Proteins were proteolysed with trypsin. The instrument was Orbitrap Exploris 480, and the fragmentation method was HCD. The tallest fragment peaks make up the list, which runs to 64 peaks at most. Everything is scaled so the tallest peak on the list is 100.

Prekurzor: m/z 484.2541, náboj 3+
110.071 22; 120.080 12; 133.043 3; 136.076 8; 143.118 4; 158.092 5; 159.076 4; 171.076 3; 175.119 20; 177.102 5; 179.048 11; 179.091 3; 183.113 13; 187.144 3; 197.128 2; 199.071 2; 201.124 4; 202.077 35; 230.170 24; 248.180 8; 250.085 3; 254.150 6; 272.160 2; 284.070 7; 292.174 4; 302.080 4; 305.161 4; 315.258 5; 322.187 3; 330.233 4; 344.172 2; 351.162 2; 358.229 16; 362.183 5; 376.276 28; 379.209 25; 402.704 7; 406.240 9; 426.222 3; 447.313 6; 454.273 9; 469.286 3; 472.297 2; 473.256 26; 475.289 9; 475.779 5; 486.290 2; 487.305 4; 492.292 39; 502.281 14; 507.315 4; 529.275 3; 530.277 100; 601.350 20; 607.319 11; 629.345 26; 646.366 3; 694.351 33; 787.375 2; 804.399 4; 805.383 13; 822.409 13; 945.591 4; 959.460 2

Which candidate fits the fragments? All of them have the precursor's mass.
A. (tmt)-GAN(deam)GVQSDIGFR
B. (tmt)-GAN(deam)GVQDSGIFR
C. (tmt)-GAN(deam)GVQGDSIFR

(tmt)-GAN(deam)GVQSDIGFR, choice A.

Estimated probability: 99%
Peak labels:
imm(F) 120.08
y(1)-NH3 158.09
y(1) 175.12
cleaved tag 230.17
y(2)-NH3 305.16
y(2) 322.19
a(2) 330.23
b(2) 358.23
y(3)-NH3 362.18
y(3) 379.21
y(7)-H2O^2+ 402.70
b(3) 473.26
y(4) 492.29
a(4) 502.28
b(4) 530.28
a(5) 601.35
y(5) 607.32
b(5) 629.35
y(6) 694.35
y(7)-H2O 804.40
y(7)-NH3 805.38
y(7) 822.41
b(8) 959.46